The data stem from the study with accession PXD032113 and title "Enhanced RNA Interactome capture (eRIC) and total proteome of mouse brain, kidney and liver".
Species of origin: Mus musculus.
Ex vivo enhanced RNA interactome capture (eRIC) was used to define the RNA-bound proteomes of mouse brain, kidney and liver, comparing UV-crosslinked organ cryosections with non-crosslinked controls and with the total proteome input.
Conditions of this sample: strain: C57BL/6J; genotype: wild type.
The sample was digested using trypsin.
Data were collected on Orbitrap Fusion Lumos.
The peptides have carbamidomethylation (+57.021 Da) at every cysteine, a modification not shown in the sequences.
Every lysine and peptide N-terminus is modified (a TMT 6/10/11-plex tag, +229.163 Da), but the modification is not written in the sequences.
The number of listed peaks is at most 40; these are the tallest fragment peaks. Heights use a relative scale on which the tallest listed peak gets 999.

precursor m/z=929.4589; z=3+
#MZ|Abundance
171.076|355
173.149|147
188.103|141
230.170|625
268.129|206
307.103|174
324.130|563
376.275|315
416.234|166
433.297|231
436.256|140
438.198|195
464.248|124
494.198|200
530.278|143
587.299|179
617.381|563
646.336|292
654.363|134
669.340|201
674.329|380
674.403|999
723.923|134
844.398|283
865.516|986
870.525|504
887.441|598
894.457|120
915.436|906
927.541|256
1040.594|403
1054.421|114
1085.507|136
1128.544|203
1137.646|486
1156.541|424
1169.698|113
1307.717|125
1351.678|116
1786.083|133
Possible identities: unknown